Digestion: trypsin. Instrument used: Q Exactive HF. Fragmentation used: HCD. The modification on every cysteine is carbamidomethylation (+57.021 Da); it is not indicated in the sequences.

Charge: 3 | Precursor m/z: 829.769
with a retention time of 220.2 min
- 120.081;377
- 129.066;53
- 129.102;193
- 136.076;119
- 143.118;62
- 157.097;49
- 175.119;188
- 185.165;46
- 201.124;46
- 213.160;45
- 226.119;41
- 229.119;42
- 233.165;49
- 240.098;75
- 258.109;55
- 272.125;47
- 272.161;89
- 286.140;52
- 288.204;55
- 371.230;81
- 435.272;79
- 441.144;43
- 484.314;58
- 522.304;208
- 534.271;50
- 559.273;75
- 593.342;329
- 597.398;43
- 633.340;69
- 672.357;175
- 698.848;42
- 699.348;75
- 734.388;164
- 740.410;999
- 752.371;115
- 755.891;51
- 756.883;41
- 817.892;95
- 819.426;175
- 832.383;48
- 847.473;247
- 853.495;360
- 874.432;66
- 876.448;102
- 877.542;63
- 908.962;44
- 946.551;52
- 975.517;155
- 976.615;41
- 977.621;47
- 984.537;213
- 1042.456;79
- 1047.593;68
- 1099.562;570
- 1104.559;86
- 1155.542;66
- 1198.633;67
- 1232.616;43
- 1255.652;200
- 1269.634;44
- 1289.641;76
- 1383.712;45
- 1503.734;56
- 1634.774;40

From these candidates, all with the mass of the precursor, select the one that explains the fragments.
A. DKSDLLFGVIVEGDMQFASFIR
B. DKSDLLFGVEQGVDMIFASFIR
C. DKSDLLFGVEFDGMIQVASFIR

Candidate B, DKSDLLFGVEQGVDMIFASFIR. Matched ions (b and y): 13 for A, 26 for B and 13 for C.

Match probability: 0.98
Fragment matches:
175.119 y1
288.204 y2
435.272 y3
522.304 y4
593.342 y5
740.410 y6
853.495 y7
984.537 y8
1099.562 y9
1198.633 y10
1255.652 y11
1383.712 y12
756.883 y13²⁺
559.273 b5
672.357 b6
819.426 b7
876.448 b8
975.517 b9
1104.559 b10
1232.616 b11
1289.641 b12
1503.734 b14
752.371 b14²⁺
1634.774 b15
817.892 b15²⁺
874.432 b16²⁺
226.119 b2-H2O
129.102 internal GV-CO
157.097 internal GV
201.124 internal DL-CO
229.119 internal DL
240.098 internal EQ-H2O
258.109 internal EQ
272.125 internal GVD
286.140 internal GVE
120.081 immonium F